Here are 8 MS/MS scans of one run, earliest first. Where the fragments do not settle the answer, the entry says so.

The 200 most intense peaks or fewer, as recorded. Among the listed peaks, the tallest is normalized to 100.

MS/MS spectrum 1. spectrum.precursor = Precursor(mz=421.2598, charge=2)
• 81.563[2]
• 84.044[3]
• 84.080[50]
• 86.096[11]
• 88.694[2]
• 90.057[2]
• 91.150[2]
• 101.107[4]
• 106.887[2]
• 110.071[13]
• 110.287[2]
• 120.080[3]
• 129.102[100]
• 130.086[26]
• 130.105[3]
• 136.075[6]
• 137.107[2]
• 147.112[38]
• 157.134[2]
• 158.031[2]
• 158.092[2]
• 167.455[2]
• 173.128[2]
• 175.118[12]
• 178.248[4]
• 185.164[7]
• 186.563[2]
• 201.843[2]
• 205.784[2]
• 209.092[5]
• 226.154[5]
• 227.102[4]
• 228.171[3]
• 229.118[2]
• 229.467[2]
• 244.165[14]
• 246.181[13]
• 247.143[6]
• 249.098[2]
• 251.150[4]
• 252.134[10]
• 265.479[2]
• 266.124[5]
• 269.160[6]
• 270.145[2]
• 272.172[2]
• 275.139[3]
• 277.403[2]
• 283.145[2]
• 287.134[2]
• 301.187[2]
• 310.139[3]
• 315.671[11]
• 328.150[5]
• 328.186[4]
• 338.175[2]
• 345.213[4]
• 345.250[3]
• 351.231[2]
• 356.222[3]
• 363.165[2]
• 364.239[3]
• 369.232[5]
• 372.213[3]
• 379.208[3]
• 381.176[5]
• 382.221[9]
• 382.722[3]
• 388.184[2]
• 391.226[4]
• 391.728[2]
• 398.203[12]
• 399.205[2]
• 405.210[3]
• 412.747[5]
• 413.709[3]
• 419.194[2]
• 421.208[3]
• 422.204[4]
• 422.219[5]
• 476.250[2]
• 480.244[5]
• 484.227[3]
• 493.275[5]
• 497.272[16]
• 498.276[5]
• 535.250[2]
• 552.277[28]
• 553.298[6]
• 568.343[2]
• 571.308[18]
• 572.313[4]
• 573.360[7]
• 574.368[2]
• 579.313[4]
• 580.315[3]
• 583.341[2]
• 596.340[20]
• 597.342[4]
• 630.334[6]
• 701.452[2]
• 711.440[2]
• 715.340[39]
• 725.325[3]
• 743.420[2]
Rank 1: [+26.0157]-NKEVVVK
Reliability: 0.90
Precursor mass error: -2.2 ppm
Peaks accounted for:
- 84.044: imm E-H2O
- 84.080: imm K-NH3
- 101.107: imm K
- 129.102: y(1)-H2O
- 130.086: y(1)-NH3
- 130.105: y(1)-H2O isotope
- 147.112: y(1)
- 228.171: y(2)-H2O
- 246.181: y(2)
- 251.150: b(2)-H2O
- 252.134: b(2)-NH3
- 269.160: b(2)
- 328.186: EVV internal
- 345.250: y(3)
- 351.231: y(6)++
- 381.176: b(3)-NH3
- 398.203: b(3)
- 399.205: b(3) isotope
- 412.747: prec-NH3++
- 480.244: b(4)-NH3
- 497.272: b(4)
- 498.276: b(4) isotope
- 568.343: a(5)
- 573.360: y(5)
- 574.368: y(5) isotope
- 579.313: b(5)-NH3
- 596.340: b(5)
- 597.342: b(5) isotope
- 701.452: y(6)

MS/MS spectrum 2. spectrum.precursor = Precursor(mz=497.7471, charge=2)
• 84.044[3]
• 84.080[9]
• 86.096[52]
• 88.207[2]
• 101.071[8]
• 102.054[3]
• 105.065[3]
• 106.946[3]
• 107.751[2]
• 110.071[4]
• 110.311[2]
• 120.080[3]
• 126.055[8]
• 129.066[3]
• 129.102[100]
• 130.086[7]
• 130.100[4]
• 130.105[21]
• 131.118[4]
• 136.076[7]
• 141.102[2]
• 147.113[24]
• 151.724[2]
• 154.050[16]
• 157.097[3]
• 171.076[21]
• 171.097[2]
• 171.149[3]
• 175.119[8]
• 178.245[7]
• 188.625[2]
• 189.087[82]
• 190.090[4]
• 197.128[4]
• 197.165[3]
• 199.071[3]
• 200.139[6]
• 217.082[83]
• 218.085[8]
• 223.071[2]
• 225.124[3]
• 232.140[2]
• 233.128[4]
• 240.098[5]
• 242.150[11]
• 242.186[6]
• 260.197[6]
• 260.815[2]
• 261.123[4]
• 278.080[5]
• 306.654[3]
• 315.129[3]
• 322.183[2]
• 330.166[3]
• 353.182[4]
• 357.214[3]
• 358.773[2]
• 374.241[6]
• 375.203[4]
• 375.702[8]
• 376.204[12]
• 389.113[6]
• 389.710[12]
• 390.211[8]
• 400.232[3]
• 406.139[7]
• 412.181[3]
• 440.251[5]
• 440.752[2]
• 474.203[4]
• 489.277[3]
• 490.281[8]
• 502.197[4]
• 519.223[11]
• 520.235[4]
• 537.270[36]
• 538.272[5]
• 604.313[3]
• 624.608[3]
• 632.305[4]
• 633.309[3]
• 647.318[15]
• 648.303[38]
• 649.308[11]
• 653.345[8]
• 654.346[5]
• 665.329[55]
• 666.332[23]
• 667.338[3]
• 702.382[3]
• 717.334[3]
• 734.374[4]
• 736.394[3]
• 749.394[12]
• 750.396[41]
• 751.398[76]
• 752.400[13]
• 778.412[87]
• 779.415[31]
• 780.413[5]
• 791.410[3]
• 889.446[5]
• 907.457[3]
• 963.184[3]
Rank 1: SEIQM[+31.9898]NIK
Reliability: 0.90
Precursor mass error: -0.5 ppm
Peaks accounted for:
- 84.044: imm E-H2O
- 84.080: imm K-NH3
- 86.096: imm L/I
- 101.071: imm Q
- 102.054: imm E
- 129.102: y(1)-H2O
- 130.086: y(1)-NH3
- 130.105: y(1)-H2O isotope
- 147.113: y(1)
- 189.087: a(2)
- 190.090: a(2) isotope
- 199.071: b(2)-H2O
- 217.082: b(2)
- 218.085: b(2) isotope
- 242.150: IQ internal
- 242.186: y(2)-H2O
- 260.197: y(2)
- 278.080: M[+31.9898]N internal
- 330.166: b(3)
- 357.214: y(3)-NH3
- 374.241: y(3)
- 389.710: y(6)++
- 390.211: y(6)++ isotope
- 406.139: QM[+31.9898]N internal
- 519.223: IQM[+31.9898]N internal
- 537.270: y(4)
- 538.272: y(4) isotope
- 648.303: y(5)-NH3
- 649.308: y(5)-NH3 isotope
- 665.329: y(5)
- 666.332: y(5) isotope
- 667.338: y(5) 2nd isotope
- 778.412: y(6)
- 779.415: y(6) isotope
- 780.413: y(6) 2nd isotope
- 889.446: y(7)-H2O
- 907.457: y(7)

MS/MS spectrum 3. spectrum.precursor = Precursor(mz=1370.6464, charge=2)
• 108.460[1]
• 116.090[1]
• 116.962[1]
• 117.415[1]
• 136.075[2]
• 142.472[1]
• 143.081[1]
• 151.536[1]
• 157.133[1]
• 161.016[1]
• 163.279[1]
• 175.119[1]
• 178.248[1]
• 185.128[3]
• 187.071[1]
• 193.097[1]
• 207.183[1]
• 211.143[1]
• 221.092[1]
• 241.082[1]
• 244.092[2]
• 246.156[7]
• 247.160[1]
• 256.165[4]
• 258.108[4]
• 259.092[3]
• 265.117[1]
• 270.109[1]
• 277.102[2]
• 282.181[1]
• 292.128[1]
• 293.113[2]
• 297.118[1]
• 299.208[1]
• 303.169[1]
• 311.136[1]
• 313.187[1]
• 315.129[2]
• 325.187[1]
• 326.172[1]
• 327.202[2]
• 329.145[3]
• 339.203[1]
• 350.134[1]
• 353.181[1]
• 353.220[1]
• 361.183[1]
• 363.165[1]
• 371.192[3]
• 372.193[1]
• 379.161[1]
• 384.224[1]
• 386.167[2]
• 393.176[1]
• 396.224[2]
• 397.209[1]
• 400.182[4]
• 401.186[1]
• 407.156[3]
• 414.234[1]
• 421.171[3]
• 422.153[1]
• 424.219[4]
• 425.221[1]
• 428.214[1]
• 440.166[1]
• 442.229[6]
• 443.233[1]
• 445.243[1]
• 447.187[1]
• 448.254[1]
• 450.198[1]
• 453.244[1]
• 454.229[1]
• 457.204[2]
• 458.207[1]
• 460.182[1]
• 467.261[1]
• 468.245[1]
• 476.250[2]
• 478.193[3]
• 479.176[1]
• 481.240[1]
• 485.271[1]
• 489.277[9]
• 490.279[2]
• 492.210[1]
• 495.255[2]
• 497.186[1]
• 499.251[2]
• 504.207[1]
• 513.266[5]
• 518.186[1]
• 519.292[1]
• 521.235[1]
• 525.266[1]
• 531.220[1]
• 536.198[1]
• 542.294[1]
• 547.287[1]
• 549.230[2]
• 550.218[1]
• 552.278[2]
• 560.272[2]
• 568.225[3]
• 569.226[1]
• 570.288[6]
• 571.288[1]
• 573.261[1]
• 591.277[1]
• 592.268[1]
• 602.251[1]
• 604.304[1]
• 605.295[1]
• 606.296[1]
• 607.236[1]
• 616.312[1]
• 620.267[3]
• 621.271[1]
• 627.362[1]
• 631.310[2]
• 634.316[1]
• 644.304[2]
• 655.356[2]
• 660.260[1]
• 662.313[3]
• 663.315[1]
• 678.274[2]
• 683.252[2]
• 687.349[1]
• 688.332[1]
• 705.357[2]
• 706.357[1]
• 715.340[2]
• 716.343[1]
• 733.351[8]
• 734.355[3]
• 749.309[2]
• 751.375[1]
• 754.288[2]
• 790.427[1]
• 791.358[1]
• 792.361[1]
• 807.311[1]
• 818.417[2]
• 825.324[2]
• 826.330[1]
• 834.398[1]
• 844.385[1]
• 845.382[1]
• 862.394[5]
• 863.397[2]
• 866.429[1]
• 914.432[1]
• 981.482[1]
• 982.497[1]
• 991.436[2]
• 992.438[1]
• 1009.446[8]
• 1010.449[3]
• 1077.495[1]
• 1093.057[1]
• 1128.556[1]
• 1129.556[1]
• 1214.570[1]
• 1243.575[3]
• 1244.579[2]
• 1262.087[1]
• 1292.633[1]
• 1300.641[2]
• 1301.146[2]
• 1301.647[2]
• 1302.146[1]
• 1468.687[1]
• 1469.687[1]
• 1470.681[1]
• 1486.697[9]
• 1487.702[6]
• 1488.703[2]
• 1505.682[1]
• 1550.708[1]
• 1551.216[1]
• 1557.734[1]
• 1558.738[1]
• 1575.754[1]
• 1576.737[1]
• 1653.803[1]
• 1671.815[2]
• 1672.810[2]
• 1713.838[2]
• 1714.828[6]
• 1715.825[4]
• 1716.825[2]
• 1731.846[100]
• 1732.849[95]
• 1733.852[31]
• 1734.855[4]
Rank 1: unidentified

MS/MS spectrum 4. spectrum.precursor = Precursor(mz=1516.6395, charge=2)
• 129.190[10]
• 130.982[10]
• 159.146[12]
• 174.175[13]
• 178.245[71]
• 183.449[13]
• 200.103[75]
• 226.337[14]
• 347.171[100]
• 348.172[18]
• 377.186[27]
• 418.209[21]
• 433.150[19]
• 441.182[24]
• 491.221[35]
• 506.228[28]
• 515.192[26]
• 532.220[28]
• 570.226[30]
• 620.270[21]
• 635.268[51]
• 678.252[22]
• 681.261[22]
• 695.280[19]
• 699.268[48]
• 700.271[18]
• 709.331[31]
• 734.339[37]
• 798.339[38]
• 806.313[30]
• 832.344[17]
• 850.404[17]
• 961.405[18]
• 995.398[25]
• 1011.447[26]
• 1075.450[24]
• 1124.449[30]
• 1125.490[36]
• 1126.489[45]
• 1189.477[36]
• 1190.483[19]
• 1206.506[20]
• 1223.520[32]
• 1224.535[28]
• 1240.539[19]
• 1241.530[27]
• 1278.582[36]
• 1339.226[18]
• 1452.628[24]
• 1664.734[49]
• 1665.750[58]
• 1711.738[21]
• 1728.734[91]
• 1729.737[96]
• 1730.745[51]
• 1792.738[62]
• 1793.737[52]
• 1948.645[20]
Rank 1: AQFAQYGM[+15.9949]NNVPDEYVNNYVEEM[+31.9898]MK
Reliability: 0.45
Other candidates: AQFAQYGM[+15.9949]NNVPDEYVNNYVEEMM[+31.9898]K (0.45)
Positional isomers that this scan does not fully resolve.
Peaks accounted for under the best match:
- 200.103: b(2)
- 347.171: b(3)
- 348.172: b(3) isotope
- 418.209: b(4)
- 433.150: GM[+15.9949]NN internal
- 441.182: y(3)
- 491.221: YVNN internal
- 506.228: EYVN internal
- 570.226: y(4)
- 681.261: y(5)-H2O
- 699.268: y(5)
- 700.271: y(5) isotope
- 709.331: b(6)
- 798.339: y(6)
- 961.405: y(7)
- 1075.450: y(8)
- 1124.449: b(10)-NH3
- 1189.477: y(9)
- 1190.483: y(9) isotope
- 1223.520: b(11)-NH3
- 1240.539: b(11)
- 1452.628: b(13)
- 1792.738: y(14)
- 1793.737: y(14) isotope

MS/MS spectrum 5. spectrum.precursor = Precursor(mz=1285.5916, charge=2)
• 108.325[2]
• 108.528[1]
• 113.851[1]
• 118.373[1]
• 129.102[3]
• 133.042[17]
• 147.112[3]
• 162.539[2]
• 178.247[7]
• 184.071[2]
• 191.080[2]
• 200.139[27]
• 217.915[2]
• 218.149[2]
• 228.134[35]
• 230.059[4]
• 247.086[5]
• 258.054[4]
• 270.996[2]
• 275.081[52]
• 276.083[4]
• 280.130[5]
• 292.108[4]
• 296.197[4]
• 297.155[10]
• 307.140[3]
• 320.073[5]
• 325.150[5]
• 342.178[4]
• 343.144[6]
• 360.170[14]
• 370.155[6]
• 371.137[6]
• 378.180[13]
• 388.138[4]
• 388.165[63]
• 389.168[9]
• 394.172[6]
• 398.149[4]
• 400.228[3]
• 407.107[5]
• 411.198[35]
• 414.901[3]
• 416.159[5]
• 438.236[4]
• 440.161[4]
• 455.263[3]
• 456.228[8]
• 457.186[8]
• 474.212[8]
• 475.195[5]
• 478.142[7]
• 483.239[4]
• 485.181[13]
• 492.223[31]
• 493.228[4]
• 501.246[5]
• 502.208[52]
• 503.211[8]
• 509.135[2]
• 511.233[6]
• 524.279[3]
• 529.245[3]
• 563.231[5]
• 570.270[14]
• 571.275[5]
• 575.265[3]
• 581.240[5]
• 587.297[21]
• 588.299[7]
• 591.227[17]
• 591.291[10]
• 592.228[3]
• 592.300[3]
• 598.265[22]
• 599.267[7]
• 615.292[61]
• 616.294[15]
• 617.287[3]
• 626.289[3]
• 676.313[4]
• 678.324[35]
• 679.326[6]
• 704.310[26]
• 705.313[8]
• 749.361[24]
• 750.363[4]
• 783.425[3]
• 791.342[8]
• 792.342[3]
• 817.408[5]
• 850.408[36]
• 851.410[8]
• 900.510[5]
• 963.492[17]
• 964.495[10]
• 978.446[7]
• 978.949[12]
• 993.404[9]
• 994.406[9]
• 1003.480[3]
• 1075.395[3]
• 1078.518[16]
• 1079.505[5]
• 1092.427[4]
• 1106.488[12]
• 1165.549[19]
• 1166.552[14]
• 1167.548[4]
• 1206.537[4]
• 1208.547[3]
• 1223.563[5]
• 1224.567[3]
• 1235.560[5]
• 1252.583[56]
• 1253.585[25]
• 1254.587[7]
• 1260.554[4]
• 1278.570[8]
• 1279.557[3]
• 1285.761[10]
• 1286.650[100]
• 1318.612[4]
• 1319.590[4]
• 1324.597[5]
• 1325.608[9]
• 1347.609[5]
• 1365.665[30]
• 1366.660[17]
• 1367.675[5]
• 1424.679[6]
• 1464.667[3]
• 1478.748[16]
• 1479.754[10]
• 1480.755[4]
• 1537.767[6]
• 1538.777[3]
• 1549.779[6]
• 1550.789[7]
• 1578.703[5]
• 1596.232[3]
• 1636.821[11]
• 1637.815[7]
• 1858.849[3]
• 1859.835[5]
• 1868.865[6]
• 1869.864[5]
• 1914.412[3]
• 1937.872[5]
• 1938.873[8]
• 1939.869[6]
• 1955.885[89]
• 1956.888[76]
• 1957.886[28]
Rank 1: NLC[+57.0215]NIPC[+119.0041]SALLSSDITASVNC[+57.0215]AK
Reliability: 0.90
Precursor mass error: +1.6 ppm
Peaks accounted for:
- 129.102: y(1)-H2O
- 133.042: imm C(cam)
- 147.112: y(1)
- 200.139: a(2)
- 218.149: y(2)
- 228.134: b(2)
- 247.086: C[+57.0215]N-CO internal
- 275.081: C[+57.0215]N internal
- 276.083: C[+57.0215]N internal isotope
- 320.073: PC[+119.0041] internal
- 360.170: a(3)
- 370.155: b(3)-H2O
- 371.137: b(3)-NH3
- 378.180: y(3)
- 388.165: b(3)
- 389.168: b(3) isotope
- 407.107: PC[+119.0041]S internal
- 474.212: y(4)-H2O
- 475.195: y(4)-NH3
- 478.142: PC[+119.0041]SA internal
- 485.181: b(4)-NH3
- 492.223: y(4)
- 493.228: y(4) isotope
- 501.246: LC[+57.0215]NI internal
- 502.208: b(4)
- 503.211: b(4) isotope
- 587.297: a(5)
- 588.299: a(5) isotope
- 591.227: PC[+119.0041]SAL internal
- 591.291: y(5)
- 592.228: PC[+119.0041]SAL internal isotope
- 592.300: y(5) isotope
- 598.265: b(5)-NH3
- 599.267: b(5)-NH3 isotope
- 615.292: b(5)
- 616.294: b(5) isotope
- 678.324: y(6)
- 679.326: y(6) isotope
- 704.310: PC[+119.0041]SALL internal
- 705.313: PC[+119.0041]SALL internal isotope
- 749.361: y(7)
- 750.363: y(7) isotope
- 850.408: y(8)
- 851.410: y(8) isotope
- 963.492: y(9)
- 964.495: y(9) isotope
- 978.446: y(18)++
- 978.949: y(18)++ isotope
- 1075.395: b(9)-NH3
- 1078.518: y(10)
- 1092.427: b(9)
- 1165.549: y(11)
- 1166.552: y(11) isotope
- 1167.548: y(11) 2nd isotope
- 1235.560: y(12)-NH3
- 1252.583: y(12)
- 1253.585: y(12) isotope
- 1254.587: y(12) 2nd isotope
- 1365.665: y(13)
- 1366.660: y(13) isotope
- 1367.675: y(13) 2nd isotope
- 1478.748: y(14)
- 1479.754: y(14) isotope
- 1480.755: y(14) 2nd isotope
- 1549.779: y(15)
- 1550.789: y(15) isotope
- 1636.821: y(16)
- 1637.815: y(16) isotope
- 1858.849: y(17)
- 1937.872: y(18)-H2O
- 1938.873: y(18)-NH3
- 1939.869: y(18)-NH3 isotope
- 1955.885: y(18)
- 1956.888: y(18) isotope
- 1957.886: y(18) 2nd isotope

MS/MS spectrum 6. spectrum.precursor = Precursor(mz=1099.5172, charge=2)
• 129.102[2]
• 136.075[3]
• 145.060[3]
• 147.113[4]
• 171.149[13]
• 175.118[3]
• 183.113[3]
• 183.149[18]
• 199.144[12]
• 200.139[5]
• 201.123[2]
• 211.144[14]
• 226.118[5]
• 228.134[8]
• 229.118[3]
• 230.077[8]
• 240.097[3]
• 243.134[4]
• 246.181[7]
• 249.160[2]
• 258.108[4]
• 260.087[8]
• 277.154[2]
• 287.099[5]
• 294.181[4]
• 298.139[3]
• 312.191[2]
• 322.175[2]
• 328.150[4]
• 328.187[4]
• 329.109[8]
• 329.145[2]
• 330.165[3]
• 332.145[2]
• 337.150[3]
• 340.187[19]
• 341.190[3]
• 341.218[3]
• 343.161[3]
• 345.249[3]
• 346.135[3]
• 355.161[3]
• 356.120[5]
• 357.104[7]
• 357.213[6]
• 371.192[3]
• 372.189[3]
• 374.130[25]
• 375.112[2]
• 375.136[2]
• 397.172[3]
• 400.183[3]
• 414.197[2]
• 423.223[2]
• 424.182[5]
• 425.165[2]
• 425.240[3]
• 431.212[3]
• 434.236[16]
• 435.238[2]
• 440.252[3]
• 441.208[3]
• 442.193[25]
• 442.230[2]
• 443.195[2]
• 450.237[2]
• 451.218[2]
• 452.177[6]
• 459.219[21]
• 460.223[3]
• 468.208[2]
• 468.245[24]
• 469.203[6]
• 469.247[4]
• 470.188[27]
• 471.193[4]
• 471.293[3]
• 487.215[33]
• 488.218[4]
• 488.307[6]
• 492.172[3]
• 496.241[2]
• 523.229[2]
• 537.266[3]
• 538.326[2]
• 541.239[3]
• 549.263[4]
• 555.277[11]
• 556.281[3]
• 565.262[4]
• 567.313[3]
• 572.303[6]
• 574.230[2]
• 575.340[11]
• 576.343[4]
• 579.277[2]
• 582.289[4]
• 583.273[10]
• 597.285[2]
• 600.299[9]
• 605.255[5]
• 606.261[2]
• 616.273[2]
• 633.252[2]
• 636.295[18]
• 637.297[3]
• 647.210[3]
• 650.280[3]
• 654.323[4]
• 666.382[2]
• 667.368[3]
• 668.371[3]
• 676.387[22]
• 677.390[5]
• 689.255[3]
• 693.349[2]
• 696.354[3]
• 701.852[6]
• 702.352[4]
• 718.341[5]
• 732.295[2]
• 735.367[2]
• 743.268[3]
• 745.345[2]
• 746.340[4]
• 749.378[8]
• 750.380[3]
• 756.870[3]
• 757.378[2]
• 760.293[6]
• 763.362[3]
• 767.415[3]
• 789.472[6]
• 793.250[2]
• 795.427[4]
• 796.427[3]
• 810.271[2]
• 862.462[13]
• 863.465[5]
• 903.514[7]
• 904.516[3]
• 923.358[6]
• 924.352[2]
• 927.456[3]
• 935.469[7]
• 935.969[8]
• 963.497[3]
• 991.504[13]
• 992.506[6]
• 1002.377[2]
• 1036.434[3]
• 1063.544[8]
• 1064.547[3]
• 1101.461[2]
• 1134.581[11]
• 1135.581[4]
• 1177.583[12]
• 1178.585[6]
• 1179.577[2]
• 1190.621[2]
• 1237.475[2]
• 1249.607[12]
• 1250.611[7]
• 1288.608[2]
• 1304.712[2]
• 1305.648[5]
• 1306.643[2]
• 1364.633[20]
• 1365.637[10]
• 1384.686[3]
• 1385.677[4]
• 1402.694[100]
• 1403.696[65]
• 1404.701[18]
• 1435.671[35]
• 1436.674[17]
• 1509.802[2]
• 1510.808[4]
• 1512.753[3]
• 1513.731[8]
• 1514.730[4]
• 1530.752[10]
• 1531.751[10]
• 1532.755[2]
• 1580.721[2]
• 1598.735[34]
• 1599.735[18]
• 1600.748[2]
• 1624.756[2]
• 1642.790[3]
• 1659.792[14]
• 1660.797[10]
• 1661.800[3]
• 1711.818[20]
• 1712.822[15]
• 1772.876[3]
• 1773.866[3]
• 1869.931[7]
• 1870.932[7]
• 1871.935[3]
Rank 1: SGDNILYADDAC[+57.0215]NITSE[+14.0157]VVK
Reliability: 0.90
Precursor mass error: -0.5 ppm
Peaks accounted for:
- 129.102: y(1)-H2O
- 136.075: imm Y
- 145.060: b(2)
- 147.113: y(1)
- 246.181: y(2)
- 260.087: b(3)
- 287.099: GDN internal
- 330.165: SE[+14.0157]V internal
- 332.145: TSE[+14.0157] internal
- 341.218: NIL internal
- 343.161: DNI internal
- 345.249: y(3)
- 346.135: a(4)
- 356.120: b(4)-H2O
- 357.104: b(4)-NH3
- 374.130: b(4)
- 375.136: b(4) isotope
- 400.183: GDNI internal
- 431.212: TSE[+14.0157]V internal
- 459.219: a(5)
- 460.223: a(5) isotope
- 469.203: b(5)-H2O
- 470.188: b(5)-NH3
- 471.193: b(5)-NH3 isotope
- 487.215: b(5)
- 488.218: b(5) isotope
- 488.307: y(4)
- 572.303: a(6)
- 575.340: y(5)
- 576.343: y(5) isotope
- 582.289: b(6)-H2O
- 583.273: b(6)-NH3
- 600.299: b(6)
- 676.387: y(6)
- 677.390: y(6) isotope
- 718.341: y(13)++
- 735.367: a(7)
- 745.345: b(7)-H2O
- 746.340: b(7)-NH3
- 763.362: b(7)
- 789.472: y(7)
- 903.514: y(8)
- 904.516: y(8) isotope
- 1063.544: y(9)
- 1064.547: y(9) isotope
- 1134.581: y(10)
- 1135.581: y(10) isotope
- 1249.607: y(11)
- 1250.611: y(11) isotope
- 1364.633: y(12)
- 1365.637: y(12) isotope
- 1435.671: y(13)
- 1436.674: y(13) isotope
- 1580.721: y(14)-H2O
- 1598.735: y(14)
- 1599.735: y(14) isotope
- 1600.748: y(14) 2nd isotope
- 1711.818: y(15)
- 1712.822: y(15) isotope

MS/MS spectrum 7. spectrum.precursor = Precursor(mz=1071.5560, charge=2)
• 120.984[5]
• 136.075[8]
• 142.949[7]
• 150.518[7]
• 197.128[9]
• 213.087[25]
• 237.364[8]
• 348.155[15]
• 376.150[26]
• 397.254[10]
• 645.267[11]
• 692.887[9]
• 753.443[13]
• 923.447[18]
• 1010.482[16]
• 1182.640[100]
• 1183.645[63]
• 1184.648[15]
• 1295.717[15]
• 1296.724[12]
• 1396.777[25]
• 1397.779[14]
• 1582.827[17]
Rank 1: ALPDYWTLPFANGWLHLK
Reliability: 0.90
Precursor mass error: -5.8 ppm
Peaks accounted for:
- 136.075: imm Y
- 213.087: PD internal
- 376.150: PDY internal
- 397.254: y(3)
- 753.443: y(6)
- 1182.640: y(10)
- 1183.645: y(10) isotope
- 1184.648: y(10) 2nd isotope
- 1295.717: y(11)
- 1296.724: y(11) isotope
- 1396.777: y(12)
- 1397.779: y(12) isotope
- 1582.827: y(13)

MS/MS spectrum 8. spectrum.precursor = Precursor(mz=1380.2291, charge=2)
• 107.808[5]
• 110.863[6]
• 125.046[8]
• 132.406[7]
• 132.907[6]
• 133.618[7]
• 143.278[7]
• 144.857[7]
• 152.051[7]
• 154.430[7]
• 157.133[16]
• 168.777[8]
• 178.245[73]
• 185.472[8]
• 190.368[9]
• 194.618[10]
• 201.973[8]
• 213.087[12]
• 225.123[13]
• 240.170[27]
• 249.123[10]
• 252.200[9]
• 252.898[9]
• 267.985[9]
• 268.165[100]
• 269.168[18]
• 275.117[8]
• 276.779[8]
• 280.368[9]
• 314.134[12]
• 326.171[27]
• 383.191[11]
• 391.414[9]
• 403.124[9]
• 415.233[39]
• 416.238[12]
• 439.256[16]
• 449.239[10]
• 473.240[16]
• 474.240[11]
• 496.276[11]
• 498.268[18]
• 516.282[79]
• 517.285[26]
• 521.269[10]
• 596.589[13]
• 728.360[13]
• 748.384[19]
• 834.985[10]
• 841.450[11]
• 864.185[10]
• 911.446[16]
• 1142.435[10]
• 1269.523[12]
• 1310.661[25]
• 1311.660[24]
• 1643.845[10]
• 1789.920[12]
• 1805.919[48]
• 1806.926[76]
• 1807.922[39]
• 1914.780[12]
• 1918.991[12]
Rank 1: [+26.0157]-IQFTPDLLPADVIGTQIYSQKEEK
Reliability: 0.40
Peaks accounted for:
- 213.087: PD internal
- 240.170: a(2)
- 249.123: FT internal
- 268.165: b(2)
- 269.168: b(2) isotope
- 314.134: TPD internal
- 326.171: PDL internal
- 383.191: PADV internal
- 415.233: b(3)
- 416.238: b(3) isotope
- 439.256: PDLL internal
- 496.276: PADVI internal
- 498.268: b(4)-H2O
- 516.282: b(4)
- 517.285: b(4) isotope
- 728.360: b(6)
- 748.384: y(6)
- 841.450: b(7)
- 911.446: y(7)
- 1310.661: y(11)
- 1311.660: y(11) isotope
- 1805.919: y(16)
- 1806.926: y(16) isotope
- 1807.922: y(16) 2nd isotope

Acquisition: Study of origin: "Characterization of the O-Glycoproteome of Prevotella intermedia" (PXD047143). Organism(s): Prevotella intermedia ATCC 25611 = DSM 20706. Sample conditions: strain: ATCC 25611. The protease here was trypsin. Spectra were acquired on Orbitrap Fusion Lumos.